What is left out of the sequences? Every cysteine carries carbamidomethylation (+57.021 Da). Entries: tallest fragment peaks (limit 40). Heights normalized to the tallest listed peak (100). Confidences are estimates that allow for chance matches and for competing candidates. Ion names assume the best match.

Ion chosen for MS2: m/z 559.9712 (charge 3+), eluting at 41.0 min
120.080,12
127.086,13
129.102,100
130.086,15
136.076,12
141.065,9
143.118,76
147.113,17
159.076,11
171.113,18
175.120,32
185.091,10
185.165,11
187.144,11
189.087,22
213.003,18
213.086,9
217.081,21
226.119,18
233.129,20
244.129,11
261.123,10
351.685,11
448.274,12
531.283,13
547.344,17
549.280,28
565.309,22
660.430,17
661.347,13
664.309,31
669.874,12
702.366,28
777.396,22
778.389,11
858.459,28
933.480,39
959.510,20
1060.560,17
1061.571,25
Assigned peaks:
175.120  y1 +R
549.280  y4 +CTL
664.309  y5 +D
777.396  y6 +I
933.480  y8 +GV
1061.571  y9 +K
531.283  y9^2
661.347  y11^2 +PY
565.309  b10^2
858.459  y7-H2O
136.076  Imm-Y
Likeliest peptide: LDKPYKGVIDCTLR
Probability correct: 99%
PTMs: only the fixed ones
Mass error: -0.1 ppm
Share of listed intensity explained: 31%
Backbone bonds with an ion: 7 of 13
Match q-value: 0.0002
Taxon: Dreissena polymorpha
Order not fixed by the main ion series: L1-K3, P4-Y5, G7-V8, C11-L13

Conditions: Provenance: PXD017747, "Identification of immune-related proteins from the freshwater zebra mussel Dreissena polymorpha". Source organism: Dreissena polymorpha. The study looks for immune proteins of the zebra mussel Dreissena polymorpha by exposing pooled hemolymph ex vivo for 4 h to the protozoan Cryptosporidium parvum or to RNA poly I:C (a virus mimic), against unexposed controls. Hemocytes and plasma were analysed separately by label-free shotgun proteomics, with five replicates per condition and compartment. The proteins underwent trypsin digestion. Measured on Q Exactive HF.